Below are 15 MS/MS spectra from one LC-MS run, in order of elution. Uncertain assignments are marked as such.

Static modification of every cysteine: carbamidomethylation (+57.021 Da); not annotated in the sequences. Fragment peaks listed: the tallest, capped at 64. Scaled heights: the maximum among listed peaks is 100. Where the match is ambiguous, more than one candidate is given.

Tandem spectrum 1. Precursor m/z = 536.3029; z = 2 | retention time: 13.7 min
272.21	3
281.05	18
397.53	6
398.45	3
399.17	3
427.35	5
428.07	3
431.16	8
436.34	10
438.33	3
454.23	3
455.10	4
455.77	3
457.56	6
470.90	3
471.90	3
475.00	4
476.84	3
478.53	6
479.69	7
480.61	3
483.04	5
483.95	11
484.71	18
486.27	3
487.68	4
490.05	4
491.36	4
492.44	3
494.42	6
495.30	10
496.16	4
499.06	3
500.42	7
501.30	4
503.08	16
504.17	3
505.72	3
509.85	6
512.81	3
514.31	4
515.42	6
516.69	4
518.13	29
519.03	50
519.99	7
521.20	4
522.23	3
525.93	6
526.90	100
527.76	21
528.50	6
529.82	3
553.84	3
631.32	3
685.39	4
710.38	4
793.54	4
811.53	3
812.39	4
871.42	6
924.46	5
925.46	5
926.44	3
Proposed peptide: RPENAAATIK via the M+1 peak (prob. 40%) or ATVRDPGNLK via the M+1 peak (prob. 10%) or other (prob. 50%)
Fragment ions, taking the likeliest candidate: 486.27 = y5-NH3; 503.08 = y5; 504.17 = y5 M+1; 526.90 = parent-H2O++; 710.38 = b7; 811.53 = b8; 924.46 = b9

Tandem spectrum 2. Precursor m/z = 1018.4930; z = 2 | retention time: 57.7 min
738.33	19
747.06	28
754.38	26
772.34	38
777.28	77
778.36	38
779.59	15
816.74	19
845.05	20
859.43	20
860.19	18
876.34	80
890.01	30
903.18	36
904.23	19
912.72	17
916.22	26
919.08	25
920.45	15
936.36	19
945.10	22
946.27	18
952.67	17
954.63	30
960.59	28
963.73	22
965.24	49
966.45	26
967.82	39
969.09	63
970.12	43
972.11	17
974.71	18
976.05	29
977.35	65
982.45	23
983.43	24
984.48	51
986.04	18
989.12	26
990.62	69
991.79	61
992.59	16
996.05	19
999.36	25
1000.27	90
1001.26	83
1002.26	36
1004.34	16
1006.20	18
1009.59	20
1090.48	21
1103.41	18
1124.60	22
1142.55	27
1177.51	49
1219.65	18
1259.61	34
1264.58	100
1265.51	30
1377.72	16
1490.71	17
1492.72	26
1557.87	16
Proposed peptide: GVTCQLISSTIVDSNN(deam)GNR (prob. 65%) or GVTCQLISSTIVDSN(deam)NGNR (prob. 15%) or GVTCQLISSTIVDSNNGN(deam)R (prob. 15%)
Fragment ions, taking the likeliest candidate: 754.38 = b7-H2O; 772.34 = b7; 777.28 = y7; 778.36 = y7 M+1; 859.43 = b8; 876.34 = y8; 890.01 = y16++; 1009.59 = parent-H2O++; 1090.48 = y10; 1142.55 = b11-H2O; 1177.51 = y11; 1259.61 = b12; 1264.58 = y12; 1265.51 = y12 M+1; 1377.72 = y13; 1490.71 = y14

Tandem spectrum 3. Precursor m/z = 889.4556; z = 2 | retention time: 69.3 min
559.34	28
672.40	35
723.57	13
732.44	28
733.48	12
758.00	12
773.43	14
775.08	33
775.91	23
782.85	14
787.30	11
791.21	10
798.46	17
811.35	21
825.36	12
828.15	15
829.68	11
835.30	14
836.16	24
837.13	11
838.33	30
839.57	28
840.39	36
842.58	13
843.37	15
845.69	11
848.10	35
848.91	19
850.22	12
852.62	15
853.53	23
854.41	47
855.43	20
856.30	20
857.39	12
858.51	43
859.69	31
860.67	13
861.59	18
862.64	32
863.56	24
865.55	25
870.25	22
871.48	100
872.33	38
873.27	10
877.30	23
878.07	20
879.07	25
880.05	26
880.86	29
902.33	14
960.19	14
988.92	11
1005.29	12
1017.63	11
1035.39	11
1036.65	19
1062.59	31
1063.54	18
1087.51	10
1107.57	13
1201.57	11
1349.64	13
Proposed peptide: NLSLGTEGFWLQQQR via the M+1 peak (prob. 99%)
Mods: none
Chemical formula: C79H121N23O24
Cleavages seen: 5 of 14
Residues the ladder does not order: N1-L4, G5-E7, G8-F9, Q12-R15
Fragment ions: 559.34 = y4; 672.40 = y5; 840.39 = y6-H2O; 858.51 = y6; 859.69 = y6 M+1; 880.05 = parent-H2O++; 1062.59 = y8; 1063.54 = y8 M+1; 1087.51 = b10-H2O; 1201.57 = b11-NH3; 1349.64 = y11

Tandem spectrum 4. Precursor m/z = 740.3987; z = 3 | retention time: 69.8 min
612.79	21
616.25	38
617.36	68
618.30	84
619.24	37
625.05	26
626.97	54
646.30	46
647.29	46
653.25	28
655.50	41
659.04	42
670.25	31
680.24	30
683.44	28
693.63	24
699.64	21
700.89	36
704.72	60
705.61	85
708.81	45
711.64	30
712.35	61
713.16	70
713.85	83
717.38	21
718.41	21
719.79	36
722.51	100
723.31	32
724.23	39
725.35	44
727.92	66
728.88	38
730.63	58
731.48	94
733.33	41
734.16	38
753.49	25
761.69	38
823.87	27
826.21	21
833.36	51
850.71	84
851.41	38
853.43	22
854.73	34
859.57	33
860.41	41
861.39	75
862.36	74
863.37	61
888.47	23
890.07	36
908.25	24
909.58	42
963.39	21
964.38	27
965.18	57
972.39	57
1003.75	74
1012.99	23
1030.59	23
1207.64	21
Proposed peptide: VINIASVVGLTGNAGQANYSAAK via the M+1 peak (prob. 90%)
Mods: none
Chemical formula: C96H160N28O32
Cleavages seen: 10 of 22
Residues the ladder does not order: V1-I2, N3-I4, S6-V7, T11-A14, G15-Q16, N18-K23
Fragment ions: 626.97 = y13++; 653.25 = y6; 655.50 = b14++; 683.44 = y14++; 712.35 = y15++; 724.23 = y7; 761.69 = y16++; 853.43 = b9; 854.73 = y18++; 890.07 = y19++; 909.58 = y9; 963.39 = y10-NH3; 1003.75 = y21++

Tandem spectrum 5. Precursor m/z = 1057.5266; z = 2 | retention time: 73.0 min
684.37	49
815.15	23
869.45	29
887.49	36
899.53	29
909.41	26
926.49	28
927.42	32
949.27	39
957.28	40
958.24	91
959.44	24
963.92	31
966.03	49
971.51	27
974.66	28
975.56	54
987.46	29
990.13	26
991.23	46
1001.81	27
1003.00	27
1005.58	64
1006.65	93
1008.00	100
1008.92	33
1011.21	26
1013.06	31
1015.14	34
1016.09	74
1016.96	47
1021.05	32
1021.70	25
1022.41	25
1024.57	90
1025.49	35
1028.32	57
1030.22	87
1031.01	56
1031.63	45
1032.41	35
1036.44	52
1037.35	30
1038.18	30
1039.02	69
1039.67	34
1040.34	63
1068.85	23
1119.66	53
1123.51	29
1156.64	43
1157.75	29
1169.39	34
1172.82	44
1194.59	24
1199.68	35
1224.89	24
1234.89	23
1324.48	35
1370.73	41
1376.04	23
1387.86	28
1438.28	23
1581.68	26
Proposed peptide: VVGYLEEEAVHSYTEFLK via the M+1 peak (prob. 70%) or other (prob. 30%)
Fragment ions: 869.45 = y7-H2O; 887.49 = y7; 958.24 = y16++; 1024.57 = y8; 1025.49 = y8 M+1; 1123.51 = y9; 1194.59 = y10; 1581.68 = y13

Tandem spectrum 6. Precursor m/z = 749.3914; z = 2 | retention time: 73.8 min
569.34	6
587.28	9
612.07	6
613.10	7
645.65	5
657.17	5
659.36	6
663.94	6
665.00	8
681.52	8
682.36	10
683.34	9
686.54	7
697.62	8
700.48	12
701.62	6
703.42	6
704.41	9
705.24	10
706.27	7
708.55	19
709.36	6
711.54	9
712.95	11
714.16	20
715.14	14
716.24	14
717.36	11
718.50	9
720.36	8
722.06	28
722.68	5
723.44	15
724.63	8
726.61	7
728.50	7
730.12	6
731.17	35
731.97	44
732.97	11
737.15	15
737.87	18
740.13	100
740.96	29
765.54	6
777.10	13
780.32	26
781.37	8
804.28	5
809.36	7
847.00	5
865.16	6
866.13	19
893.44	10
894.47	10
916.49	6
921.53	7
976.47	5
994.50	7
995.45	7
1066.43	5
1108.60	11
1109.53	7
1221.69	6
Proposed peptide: QFLNTLDTELFR via the M+1 peak (prob. 99%)
Mods: none
Chemical formula: C68H105N17O21
Cleavages seen: 5 of 11
Residues the ladder does not order: Q1-F2, D7-R12
Fragment ions: 587.28 = b5-NH3; 700.48 = b6-NH3; 701.62 = b6-NH3 M+1; 740.13 = parent-H2O++; 780.32 = y6; 781.37 = y6 M+1; 893.44 = y7; 916.49 = b8-NH3; 976.47 = y8-H2O; 994.50 = y8; 1108.60 = y9; 1109.53 = y9 M+1; 1221.69 = y10

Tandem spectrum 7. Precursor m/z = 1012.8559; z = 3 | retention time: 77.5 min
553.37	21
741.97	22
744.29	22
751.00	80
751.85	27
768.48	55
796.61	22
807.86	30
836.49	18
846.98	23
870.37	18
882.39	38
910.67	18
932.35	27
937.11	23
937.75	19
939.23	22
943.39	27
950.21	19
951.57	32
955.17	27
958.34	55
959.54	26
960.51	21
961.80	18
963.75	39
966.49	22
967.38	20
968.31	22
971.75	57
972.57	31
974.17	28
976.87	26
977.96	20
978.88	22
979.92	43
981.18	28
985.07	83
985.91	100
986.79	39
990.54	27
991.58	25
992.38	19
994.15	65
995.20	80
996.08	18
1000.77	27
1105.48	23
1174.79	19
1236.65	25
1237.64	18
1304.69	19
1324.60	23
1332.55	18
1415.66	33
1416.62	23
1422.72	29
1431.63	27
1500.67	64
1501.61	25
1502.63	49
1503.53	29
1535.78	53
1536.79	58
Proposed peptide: LPVINPTTEASIGEIPAGTSEDVDAAVAAAR via the M+1 peak (prob. 90%)
Mods: none
Chemical formula: C130H215N35O48
Cleavages seen: 10 of 30
Residues the ladder does not order: L1-T8, E9-A10, S11-I12, G13-E14, P16-A17, G18-E21, D22-V23, D24-V27
Fragment ions: 741.97 = y16-H2O++; 744.29 = y8; 751.00 = y16++; 768.48 = b15++; 807.86 = y17++ or b16-H2O++; 836.49 = b8; 958.34 = y10; 959.54 = y10 M+1; 1000.77 = y21++; 1105.48 = b11-H2O; 1236.65 = b12; 1237.64 = b12 M+1; 1324.60 = b27++; 1332.55 = y14; 1422.72 = b14; 1431.63 = b30++; 1500.67 = y16; 1501.61 = y16 M+1; 1535.78 = b15; 1536.79 = b15 M+1

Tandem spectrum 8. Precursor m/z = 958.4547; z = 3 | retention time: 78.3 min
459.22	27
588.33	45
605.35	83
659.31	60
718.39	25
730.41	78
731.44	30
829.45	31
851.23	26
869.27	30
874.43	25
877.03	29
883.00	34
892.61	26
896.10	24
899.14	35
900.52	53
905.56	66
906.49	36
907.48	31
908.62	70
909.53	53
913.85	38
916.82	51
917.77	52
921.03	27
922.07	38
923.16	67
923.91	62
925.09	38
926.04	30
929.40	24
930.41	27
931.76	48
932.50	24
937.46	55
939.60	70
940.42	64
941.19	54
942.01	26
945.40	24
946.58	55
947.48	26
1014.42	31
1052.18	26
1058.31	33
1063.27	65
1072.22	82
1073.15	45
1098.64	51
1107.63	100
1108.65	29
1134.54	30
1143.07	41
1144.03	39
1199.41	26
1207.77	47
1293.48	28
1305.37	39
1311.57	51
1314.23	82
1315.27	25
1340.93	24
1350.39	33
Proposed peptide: HLYYVNTFESAASAMETGAVAAENVAR via the M+1 peak (prob. 85%) or other (prob. 15%)
Mods: none
Chemical formula: C125H190N34O42S
Cleavages seen: 9 of 26
Residues the ladder does not order: H1-L2, Y3-F8, E9-G18, N24-V25, A26-R27
Fragment ions: 459.22 = y4; 588.33 = y5; 659.31 = y6; 730.41 = y7; 731.44 = y7 M+1; 829.45 = y8; 874.43 = b7-NH3; 900.52 = y9; 917.77 = y19++; 1072.22 = b20++; 1107.63 = b21++; 1143.07 = b22++; 1207.77 = b23++; 1311.57 = y25++; 1314.23 = b25++; 1340.93 = b26-H2O++

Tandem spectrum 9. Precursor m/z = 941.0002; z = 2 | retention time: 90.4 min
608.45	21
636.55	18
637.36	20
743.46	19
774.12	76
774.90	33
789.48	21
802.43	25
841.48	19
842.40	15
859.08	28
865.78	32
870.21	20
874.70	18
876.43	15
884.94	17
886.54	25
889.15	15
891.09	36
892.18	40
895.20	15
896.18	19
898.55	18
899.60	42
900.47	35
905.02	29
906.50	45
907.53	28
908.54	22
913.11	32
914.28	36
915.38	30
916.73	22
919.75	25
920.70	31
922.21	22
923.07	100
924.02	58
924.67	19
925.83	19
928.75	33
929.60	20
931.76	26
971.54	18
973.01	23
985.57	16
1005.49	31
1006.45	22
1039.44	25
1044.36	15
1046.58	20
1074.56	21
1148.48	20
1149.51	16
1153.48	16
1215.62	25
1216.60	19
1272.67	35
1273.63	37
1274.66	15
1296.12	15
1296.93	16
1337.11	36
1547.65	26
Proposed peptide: no peptide assigned

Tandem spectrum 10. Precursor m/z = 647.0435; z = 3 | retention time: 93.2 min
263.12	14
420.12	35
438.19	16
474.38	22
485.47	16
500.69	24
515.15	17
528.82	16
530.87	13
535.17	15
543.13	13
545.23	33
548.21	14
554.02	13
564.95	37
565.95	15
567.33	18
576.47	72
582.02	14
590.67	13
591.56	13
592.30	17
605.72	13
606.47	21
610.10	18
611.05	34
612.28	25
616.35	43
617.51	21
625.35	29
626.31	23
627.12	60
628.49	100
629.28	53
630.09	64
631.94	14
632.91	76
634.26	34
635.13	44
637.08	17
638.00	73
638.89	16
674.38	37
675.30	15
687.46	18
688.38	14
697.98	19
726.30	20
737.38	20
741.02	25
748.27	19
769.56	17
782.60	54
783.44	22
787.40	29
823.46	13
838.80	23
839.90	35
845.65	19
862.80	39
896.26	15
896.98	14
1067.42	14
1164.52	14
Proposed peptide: ITASAAIPDVVLLEGLLDK via the M+1 peak (prob. 99%)
Mods: none
Chemical formula: C88H152N20O28
Cleavages seen: 10 of 18
Residues the ladder does not order: I1-T2, A3-A5, P8-V10, V11-L12, G15-L16, L17-D18
Fragment ions: 500.69 = y9++; 515.15 = b6; 545.23 = y5; 567.33 = b12-H2O++; 576.47 = b12++; 628.49 = b7; 632.91 = b13++; 674.38 = y6; 675.30 = y6 M+1; 748.27 = y14++; 782.60 = b16++; 787.40 = y7; 862.80 = y17++; 896.98 = b18++

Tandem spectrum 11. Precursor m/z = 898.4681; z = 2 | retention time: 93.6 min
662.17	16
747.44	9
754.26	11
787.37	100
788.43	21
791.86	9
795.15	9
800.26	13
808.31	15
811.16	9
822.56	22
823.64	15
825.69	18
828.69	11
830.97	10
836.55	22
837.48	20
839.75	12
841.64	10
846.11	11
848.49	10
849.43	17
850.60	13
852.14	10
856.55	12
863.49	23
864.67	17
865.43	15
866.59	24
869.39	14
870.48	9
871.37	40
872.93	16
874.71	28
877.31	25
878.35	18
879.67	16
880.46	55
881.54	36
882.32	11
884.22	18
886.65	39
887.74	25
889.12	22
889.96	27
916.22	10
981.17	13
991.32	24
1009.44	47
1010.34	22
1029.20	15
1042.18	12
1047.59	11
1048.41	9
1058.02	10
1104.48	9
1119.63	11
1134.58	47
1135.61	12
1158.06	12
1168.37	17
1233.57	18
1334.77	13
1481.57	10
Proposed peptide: AAICFVSFLPDILDSK (prob. 80%) or other (prob. 20%)
Fragment ions: 662.17 = b6; 787.37 = y7; 788.43 = y7 M+1; 1009.44 = b9; 1010.34 = b9 M+1; 1047.59 = y9; 1048.41 = y9 M+1; 1134.58 = y10; 1135.61 = y10 M+1; 1233.57 = y11; 1334.77 = b12

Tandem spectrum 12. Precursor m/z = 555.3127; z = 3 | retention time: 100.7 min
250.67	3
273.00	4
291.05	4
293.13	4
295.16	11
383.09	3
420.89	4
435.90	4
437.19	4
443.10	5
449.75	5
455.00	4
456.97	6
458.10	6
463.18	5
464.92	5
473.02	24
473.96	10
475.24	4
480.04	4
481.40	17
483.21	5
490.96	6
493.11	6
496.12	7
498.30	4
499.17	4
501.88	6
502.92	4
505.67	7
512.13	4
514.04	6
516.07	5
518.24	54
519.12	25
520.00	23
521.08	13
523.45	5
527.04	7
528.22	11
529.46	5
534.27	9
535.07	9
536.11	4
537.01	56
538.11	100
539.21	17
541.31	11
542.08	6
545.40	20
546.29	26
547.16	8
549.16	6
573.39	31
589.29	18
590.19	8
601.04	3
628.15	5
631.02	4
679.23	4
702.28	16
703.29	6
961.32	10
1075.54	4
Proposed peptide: ADIYAAVSAVLAPFVR via the M+1 peak (prob. 99%)
Mods: none
Chemical formula: C78H123N19O21
Cleavages seen: 5 of 15
Residues the ladder does not order: A1-Y4, A6-V10, P13-R16
Fragment ions: 295.16 = y5++; 463.18 = b4; 481.40 = b10++; 518.24 = y4; 519.12 = y4 M+1; 534.27 = b5; 538.11 = b11++; 573.39 = b12++; 589.29 = y5; 590.19 = y5 M+1; 601.04 = y12++; 702.28 = y6; 703.29 = y6 M+1; 961.32 = b10

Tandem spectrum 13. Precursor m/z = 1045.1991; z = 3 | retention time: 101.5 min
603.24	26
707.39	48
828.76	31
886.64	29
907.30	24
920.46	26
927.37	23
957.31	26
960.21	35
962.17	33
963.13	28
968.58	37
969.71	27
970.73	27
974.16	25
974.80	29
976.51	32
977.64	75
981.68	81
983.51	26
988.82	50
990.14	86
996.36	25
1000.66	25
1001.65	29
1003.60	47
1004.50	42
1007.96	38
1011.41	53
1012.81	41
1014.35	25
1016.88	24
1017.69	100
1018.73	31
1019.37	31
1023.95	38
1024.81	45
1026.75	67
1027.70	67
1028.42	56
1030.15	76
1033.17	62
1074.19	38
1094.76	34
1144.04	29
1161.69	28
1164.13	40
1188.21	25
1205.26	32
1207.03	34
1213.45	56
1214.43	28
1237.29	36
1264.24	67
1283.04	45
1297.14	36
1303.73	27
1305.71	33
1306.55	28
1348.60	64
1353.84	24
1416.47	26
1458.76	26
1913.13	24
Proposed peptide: DNAVQTESSTYNSGTFVGLLAGLVTTSSIAK via the M+2 peak (prob. 45%) or other (prob. 55%)
Fragment ions: 707.39 = y7; 968.58 = y20++; 976.51 = y10; 977.64 = b19-H2O++; 1144.04 = y23++; 1213.45 = b24++; 1416.47 = y28++

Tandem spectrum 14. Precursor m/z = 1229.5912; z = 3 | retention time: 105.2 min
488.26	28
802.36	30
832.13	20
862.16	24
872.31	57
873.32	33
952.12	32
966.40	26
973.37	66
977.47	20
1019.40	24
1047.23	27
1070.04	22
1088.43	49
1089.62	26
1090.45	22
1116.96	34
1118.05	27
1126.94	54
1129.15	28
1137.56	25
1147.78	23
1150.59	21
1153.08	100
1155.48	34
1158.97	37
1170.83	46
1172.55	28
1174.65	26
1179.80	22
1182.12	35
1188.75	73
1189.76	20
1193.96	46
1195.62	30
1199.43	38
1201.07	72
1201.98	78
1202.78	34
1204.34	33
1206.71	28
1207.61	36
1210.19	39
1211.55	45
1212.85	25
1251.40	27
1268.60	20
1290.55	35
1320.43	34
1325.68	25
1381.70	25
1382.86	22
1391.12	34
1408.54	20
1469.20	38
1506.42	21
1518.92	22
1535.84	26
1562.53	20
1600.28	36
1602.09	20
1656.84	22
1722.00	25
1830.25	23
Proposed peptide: SWNAQQAGAAAVLIADTVDEQLLTMDTPEASPDTR via the M+1 peak (prob. 50%) or SWNAQQAGAAAVLIADTVDEQ(deam)LLTMDTPEASPDTR (prob. 10%) or other (prob. 40%)
Fragment ions, taking the likeliest candidate: 488.26 = y4; 872.31 = y8; 873.32 = y8 M+1; 973.37 = y9; 1088.43 = y10; 1089.62 = y10 M+1; 1126.94 = b22++; 1137.56 = b12-H2O; 1153.08 = y21++; 1155.48 = b12; 1174.65 = b23-H2O++; 1268.60 = b13; 1290.55 = b25-H2O++; 1320.43 = y12; 1381.70 = b14; 1382.86 = b14 M+1

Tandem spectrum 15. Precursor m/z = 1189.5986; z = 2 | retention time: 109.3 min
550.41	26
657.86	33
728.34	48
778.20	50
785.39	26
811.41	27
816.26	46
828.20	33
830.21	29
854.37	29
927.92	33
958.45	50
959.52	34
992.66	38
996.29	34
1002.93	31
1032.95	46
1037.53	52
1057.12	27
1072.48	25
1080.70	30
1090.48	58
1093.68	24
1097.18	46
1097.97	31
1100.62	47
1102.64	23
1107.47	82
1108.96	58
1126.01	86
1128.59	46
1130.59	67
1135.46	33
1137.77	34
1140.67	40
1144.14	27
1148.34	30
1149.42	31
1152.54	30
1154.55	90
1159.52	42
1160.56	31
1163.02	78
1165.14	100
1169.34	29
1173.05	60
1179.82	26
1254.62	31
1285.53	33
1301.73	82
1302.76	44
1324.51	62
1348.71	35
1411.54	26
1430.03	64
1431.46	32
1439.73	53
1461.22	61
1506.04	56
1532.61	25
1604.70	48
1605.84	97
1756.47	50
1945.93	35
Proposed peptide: DVLDGSSVGFVETIENDLAQLR via the M+1 peak (prob. 60%) or other (prob. 40%)
Fragment ions: 811.41 = y7-H2O; 830.21 = b9; 958.45 = y8; 959.52 = y8 M+1; 1179.82 = parent-H2O++; 1301.73 = y11; 1302.76 = y11 M+1; 1604.70 = y14

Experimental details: Only two runs are present: one labelled as a control and one labelled 'PDSSalt', probably a salt treatment or a different sample type. Cleavage enzyme: trypsin. The method of fragmentation was CID. Fragments were measured at unit resolution, so match them within 0.5 m/z.